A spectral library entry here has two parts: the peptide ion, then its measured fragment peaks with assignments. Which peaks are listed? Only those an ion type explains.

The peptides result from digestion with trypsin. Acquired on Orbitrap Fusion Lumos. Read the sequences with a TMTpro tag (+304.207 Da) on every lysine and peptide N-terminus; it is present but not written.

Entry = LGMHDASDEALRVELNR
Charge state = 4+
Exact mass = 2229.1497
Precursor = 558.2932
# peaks
110.071 (65%) (imm(H))
175.119 (19%) (y1)
253.093 (8%) (int HD)
305.213 (7%) (whole tag)
372.214 (16%) (b4++)
393.735 (10%) (y6++)
402.246 (11%) (y3)
418.300 (16%) (b1)
429.727 (43%) (b5++)
475.321 (60%) (b2)
485.794 (24%) (y8++)
542.273 (24%) (y14+++)
550.313 (50%) (y9++)
566.273 (15%) (b8++)
578.367 (27%) (a3)
606.360 (84%) (b3)
610.313 (11%) (b14+++)
630.356 (14%) (y5)
651.343 (33%) (y11++)
686.862 (68%) (y12++)
735.367 (10%) (y13-H2O++)
744.376 (100%) (y13++)
769.433 (14%) (y6-NH3)
812.905 (20%) (y14++)
906.934 (26%) (y16++)
//
Match probability: 99%

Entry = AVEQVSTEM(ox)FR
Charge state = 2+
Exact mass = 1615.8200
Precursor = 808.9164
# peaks
175.119 (2%) (y1)
305.161 (2%) (y2-NH3)
305.214 (2%) (whole tag)
322.187 (2%) (y2)
348.258 (1%) (a1)
376.251 (7%) (b1)
405.223 (3%) (y3-CH4SO)
447.324 (1%) (a2)
475.319 (5%) (b2)
604.362 (4%) (b3)
722.345 (2%) (y6-CH4SO)
732.419 (6%) (b4)
776.916 (100%) (prec-CH4SO++)
799.913 (2%) (prec-H2O++)
803.496 (1%) (a5)
821.415 (1%) (y7-CH4SO)
831.487 (5%) (b5)
885.412 (1%) (y7)
918.523 (2%) (b6)
949.472 (4%) (y8-CH4SO)
1001.559 (1%) (b7-H2O)
1078.511 (4%) (y9-CH4SO)
1120.619 (2%) (a8)
1148.606 (3%) (b8)
1177.581 (4%) (y10-CH4SO)
1241.591 (1%) (y10)
//
Match probability: 99%

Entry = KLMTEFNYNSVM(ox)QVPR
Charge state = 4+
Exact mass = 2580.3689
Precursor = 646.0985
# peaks
136.075 (40%) (imm(Y))
255.143 (11%) (y2-NH3)
272.170 (36%) (y2)
305.214 (30%) (whole tag)
369.262 (12%) (b1++)
371.240 (9%) (y3)
425.805 (25%) (b2++)
491.322 (41%) (b3++)
499.296 (15%) (y4)
532.841 (14%) (b4-H2O++)
541.849 (28%) (b4++)
582.332 (42%) (y5-CH4SO)
606.368 (88%) (b5++)
679.902 (55%) (b6++)
736.926 (100%) (b7++)
768.436 (16%) (y7-CH4SO)
818.454 (15%) (b8++)
832.435 (10%) (y7)
882.477 (17%) (y8-CH4SO)
909.985 (14%) (b10-H2O++)
946.478 (15%) (y8)
//
Match probability: 99%

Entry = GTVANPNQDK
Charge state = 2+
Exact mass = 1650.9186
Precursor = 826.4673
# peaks
451.320 (53%) (y1)
463.285 (38%) (b2)
534.358 (25%) (a3)
562.354 (57%) (b3)
566.348 (33%) (y2)
633.391 (46%) (b4)
747.430 (100%) (b5)
905.502 (79%) (y5)
1090.572 (28%) (y7)
//
Match probability: 99%